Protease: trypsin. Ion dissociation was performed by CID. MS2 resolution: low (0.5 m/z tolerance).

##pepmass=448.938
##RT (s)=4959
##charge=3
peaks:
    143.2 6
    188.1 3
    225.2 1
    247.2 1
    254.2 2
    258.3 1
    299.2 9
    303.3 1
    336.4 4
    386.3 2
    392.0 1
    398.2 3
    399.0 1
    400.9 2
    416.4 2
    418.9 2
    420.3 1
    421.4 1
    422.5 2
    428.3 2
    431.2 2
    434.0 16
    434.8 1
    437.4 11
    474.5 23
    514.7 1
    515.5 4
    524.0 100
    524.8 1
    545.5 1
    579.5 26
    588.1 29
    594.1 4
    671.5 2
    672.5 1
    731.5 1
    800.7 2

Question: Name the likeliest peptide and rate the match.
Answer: (+57.02)-IQVFEGVVIKR 0.85

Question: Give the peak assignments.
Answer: y9++ = 524.0 | y10++ = 588.1 | y8++ = 474.5 | b2 = 299.2 | a1 = 143.2 | y4 = 515.5 | y6++ = 336.4 | b3 = 398.2 | y6 = 671.5 | y7++ = 400.9 | y6 iso1 = 672.5

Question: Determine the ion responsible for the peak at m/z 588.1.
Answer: You are looking at y10++ at m/z 588.1, which corresponds to the last 10 residues (QVFEGVVIKR), charge 2+.

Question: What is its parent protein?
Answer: Large ribosomal subunit protein bL19 (rplS, A6QGE1), residues 42 to 52.